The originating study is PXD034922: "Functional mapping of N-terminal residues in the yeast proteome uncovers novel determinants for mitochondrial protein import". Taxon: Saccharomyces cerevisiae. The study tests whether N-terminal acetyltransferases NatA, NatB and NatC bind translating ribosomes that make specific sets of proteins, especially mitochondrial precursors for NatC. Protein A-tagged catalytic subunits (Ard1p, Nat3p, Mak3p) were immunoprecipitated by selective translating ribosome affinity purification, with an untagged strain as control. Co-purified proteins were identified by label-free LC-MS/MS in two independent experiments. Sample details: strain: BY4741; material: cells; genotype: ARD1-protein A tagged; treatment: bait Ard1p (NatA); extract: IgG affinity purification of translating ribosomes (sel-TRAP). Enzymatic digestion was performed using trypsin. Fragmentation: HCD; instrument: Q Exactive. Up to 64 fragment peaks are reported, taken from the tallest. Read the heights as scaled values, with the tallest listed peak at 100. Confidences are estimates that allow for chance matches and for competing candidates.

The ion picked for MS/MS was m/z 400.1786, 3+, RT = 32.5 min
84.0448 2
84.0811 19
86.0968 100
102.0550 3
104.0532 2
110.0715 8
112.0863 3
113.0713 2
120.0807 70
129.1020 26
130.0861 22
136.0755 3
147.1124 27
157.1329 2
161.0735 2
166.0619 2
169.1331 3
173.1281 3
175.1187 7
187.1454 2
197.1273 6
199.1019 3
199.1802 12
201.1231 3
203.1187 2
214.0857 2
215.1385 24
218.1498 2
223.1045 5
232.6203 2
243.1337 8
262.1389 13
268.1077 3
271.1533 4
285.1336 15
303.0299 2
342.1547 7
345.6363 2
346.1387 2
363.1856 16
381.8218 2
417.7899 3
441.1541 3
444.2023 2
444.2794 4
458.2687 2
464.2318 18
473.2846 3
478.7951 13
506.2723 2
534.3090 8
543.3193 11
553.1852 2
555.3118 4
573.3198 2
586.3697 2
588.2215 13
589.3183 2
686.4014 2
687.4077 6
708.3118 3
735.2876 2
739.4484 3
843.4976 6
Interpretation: FHGMDFTTDK (99%)
PTMs: none
Molecular formula: C53H75N13O17S
Calculated mass: 1197.5125 Da
Mass error: +1.3 ppm
Backbone bonds with an ion: 7 of 9
Peak identities:
120.0807,F immonium
147.1124,y1
129.1020,y1-H2O
130.0861,y1-NH3
84.0811,K-NH3 immonium
464.2318,y4
363.1856,y3
285.1336,b2
588.2215,b5
262.1389,y2
110.0715,H immonium
342.1547,b3
441.1541,int HGMD
708.3118,y6-H2O
735.2876,b6
232.6203,y4++
104.0532,M immonium